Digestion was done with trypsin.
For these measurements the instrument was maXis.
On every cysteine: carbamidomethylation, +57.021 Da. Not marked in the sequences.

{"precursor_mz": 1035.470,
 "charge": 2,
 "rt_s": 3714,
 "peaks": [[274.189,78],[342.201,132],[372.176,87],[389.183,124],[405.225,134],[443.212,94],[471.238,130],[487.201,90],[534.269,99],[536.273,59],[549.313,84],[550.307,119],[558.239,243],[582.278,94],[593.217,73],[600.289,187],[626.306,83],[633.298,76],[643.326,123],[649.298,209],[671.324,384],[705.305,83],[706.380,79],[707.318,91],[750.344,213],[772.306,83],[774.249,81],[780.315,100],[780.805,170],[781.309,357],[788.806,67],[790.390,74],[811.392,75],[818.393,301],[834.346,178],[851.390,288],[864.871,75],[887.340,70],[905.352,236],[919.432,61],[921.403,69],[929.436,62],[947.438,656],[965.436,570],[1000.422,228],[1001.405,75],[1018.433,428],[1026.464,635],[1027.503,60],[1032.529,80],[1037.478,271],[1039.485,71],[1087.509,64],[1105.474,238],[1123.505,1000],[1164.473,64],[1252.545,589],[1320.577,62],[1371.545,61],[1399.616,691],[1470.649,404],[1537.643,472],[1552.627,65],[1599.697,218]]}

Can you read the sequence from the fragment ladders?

The neutral mass is 2068.925 Da for the 2+ precursor at m/z 1035.470.

Stepping through the y ions from the C-terminus, beginning from water plus a proton (19.018):
y2 274.189: +255.171 = maybe R + V; order not shown
y3 405.225: +131.036 = M
y4 534.269: +129.044 = E
y5 649.298: +115.029 = D
y6 750.344: +101.046 = T
y7 851.390: +101.046 = T
y8 965.436: +114.046 = N
y10 1123.505: +158.069 = maybe A + S, or G + T; order not shown
y11 1252.545: +129.040 = E
y12 1399.616: +147.071 = F
y13 1470.649: +71.033 = A
y14 1599.697: +129.048 = E
The whole peptide (MH+) lies 470.24 above the last y ion, matching residues left unassigned

Starting from a proton (1.007), the b series reads from the N-terminus:
b? 342.201: +341.194 = residues left unassigned
b? 471.238: +129.037 = E
b? 600.289: +129.051 = E
b? 671.324: +71.035 = A
b? 818.393: +147.069 = F
b? 947.438: +129.045 = E

Combined: [341.194]EEAFE[158.069]NTTDEM[255.171]. These steps give only the mass of each gap.

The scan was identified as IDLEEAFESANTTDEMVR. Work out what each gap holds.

341.194: IDL, 341.195 by calculation
158.069: SA, 158.069 by calculation
255.171: VR, 255.170 by calculation
Calculated mass 2068.926 Da; observed 2068.925 Da.

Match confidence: very strong
Ions assigned: y(2) at 274.189, b(3) at 342.201, internal LEE at 372.176, y(3) at 405.225, internal LEEA at 443.212, b(4) at 471.238, internal DLEE at 487.201, y(4) at 534.269, b(5)-H2O at 582.278, b(5) at 600.289, a(6) at 643.326, y(5) at 649.298, b(6) at 671.324, y(6) at 750.344, b(7) at 818.393, y(7) at 851.390, y(15)²⁺ at 864.871, y(16)²⁺ at 921.403, b(8)-H2O at 929.436, b(8) at 947.438, y(8) at 965.436, precursor-H2O²⁺ at 1026.464, b(10)-H2O at 1087.509, y(10) at 1123.505, y(11) at 1252.545, b(12) at 1320.577, y(12) at 1399.616, y(13) at 1470.649, y(14) at 1599.697